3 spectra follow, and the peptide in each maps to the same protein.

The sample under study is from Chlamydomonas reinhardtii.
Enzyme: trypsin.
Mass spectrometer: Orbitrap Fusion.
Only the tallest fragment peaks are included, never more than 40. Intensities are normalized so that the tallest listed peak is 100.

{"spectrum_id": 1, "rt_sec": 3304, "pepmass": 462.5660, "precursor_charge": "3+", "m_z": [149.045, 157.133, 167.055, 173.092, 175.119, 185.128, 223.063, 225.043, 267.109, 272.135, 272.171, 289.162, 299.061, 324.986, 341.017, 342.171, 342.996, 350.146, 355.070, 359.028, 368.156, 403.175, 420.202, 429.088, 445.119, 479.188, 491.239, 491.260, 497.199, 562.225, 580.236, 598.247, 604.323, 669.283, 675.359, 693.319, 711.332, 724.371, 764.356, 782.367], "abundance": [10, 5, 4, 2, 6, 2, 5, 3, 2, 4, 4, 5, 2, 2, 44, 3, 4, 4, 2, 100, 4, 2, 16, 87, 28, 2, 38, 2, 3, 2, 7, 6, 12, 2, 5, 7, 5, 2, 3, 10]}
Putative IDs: {"ETHETIAIAMNR": 0.99}
Identified fragments: y4 = 491.24 | y3 = 420.20 | y5 = 604.32 | b7 = 782.37 | b5-H2O = 580.24 | b6-H2O = 693.32 | y1 = 175.12 | b5 = 598.25 | y6 = 675.36 | b6 = 711.33 | y2 = 289.16 | b3-H2O = 350.15 | y2-NH3 = 272.14 | b3 = 368.16 | b4 = 497.20 | b7-H2O = 764.36 | b4-H2O = 479.19 | y3-NH3 = 403.18

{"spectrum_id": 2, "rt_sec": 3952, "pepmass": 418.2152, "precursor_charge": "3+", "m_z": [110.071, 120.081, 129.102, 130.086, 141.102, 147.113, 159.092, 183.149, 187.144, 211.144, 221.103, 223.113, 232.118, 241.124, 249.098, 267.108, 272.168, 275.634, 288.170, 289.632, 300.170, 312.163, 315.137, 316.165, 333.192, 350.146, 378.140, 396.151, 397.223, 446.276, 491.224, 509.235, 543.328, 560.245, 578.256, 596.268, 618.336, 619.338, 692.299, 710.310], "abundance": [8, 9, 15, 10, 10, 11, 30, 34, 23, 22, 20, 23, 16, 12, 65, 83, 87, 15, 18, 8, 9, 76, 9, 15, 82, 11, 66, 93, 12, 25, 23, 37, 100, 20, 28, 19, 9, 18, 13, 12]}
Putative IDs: {"EHELSNPIWK": 0.99}
Identified fragments: y4 = 543.33 | b3 = 396.15 | y4++ = 272.17 | b2 = 267.11 | y2 = 333.19 | b3-H2O = 378.14 | b2-H2O = 249.10 | b4 = 509.24 | internal-PI-CO = 183.15 | immonium W = 159.09 | b5-H2O = 578.26 | y3 = 446.28 | b4-H2O = 491.22 | internal-PI = 211.14 | b5 = 596.27 | y1-H2O = 129.10 | y2-NH3 = 316.17 | b6-H2O = 692.30 | b6 = 710.31 | internal-PIW = 397.22 | y1 = 147.11 | y1-NH3 = 130.09 | internal-IW = 300.17 | b5-H2O++ = 289.63 | immonium H = 110.07

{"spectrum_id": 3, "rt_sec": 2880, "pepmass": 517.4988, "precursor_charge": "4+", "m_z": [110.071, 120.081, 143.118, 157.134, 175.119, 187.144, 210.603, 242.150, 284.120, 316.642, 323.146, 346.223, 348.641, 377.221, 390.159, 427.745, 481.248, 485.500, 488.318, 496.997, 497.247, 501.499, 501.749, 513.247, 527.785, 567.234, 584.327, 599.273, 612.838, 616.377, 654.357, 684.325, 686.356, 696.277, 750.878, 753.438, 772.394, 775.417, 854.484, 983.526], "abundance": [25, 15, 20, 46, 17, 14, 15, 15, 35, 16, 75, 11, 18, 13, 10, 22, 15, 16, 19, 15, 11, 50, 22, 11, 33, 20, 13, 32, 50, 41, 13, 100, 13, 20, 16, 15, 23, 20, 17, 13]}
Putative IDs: {"HAGGPM[+15.9949]EM[+15.9949]GLAETHQTLVR": 0.99}
Identified fragments: b4 = 323.15 | precursor-CH4SO++++ = 501.50 | y11++ = 612.84 | y5 = 616.38 | b6++ = 284.12 | y9++ = 527.79 | immonium H = 110.07 | precursor-CH4SO++++ isotope = 501.75 | y7++ = 427.75 | b6 = 567.23 | b7 = 696.28 | y4 = 488.32 | b7++ = 348.64 | y7 = 854.48 | y1 = 175.12 | y13++ = 750.88 | y6 = 753.44 | b5++ = 210.60 | internal-GLA = 242.15 | y6++ = 377.22 | y12-CH4SO++ = 654.36 | y12++ = 686.36 | y8 = 983.53 | y10++ = 584.33 | precursor-NH3++++ = 513.25

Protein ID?
glutamate synthase (ferredoxin) (CHLRE_12g514050v5, A0A2K3D3L7).